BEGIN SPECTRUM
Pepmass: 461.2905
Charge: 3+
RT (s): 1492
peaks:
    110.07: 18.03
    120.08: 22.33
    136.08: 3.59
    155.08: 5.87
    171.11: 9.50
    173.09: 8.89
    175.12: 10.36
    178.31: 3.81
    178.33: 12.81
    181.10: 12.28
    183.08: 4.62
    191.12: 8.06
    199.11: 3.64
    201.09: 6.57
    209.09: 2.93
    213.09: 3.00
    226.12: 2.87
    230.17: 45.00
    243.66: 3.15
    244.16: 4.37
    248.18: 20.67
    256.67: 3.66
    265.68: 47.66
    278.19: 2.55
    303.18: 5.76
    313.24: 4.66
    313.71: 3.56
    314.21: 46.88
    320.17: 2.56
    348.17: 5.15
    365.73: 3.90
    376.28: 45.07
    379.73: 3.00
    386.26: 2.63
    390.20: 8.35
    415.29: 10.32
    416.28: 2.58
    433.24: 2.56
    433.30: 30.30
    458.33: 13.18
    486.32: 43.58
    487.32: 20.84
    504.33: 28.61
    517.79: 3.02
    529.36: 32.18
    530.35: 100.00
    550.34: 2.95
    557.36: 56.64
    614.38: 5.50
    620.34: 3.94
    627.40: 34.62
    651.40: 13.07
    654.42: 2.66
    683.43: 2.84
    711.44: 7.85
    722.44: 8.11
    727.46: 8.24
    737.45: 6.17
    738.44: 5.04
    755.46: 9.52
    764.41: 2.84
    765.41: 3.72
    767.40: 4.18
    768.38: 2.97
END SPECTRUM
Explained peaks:
  376.28 y1
  433.30 y2
  530.35 y3
  265.68 y3 2+
  627.40 y4
  314.21 y4 2+
  415.29 b2
  486.32 b3
  243.66 b3 2+
  557.36 b4
  654.42 b5
  755.46 b6
  737.45 b6-H2O
  738.44 b6-NH3
  458.33 a3
  529.36 a4
  727.46 a6
  155.08 PG internal
  171.11 PT-CO internal
  181.10 PT-H2O internal
  199.11 PT internal
  230.17 tag ion
Candidate: K[TMT6plex]GAAPTPPGK[TMT6plex]
Reliability: 85%
Next best: [TMT6plex]-KGAAPTPPGK[TMT6plex], 10%
The fragments leave the site open.
Formula: C57[13C]8H110N14[15N]2O16; Theoretical neutral mass: 1380.8495 Da; Mass error: +0.1 ppm; Intensity explained: 66%; Protein: Treacle protein (TCOF1, Q13428); Protein positions: 909-918; Measured neutral mass: 1380.850 Da; Order taken from the database: K1-G2

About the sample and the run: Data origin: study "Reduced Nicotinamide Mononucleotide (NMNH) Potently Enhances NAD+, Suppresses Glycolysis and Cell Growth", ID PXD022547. The sample analysed here came from Homo sapiens. Experimental condition: material: cultured cells. Proteolysis: trypsin. Fragmentation: HCD; instrument: Orbitrap Fusion Lumos.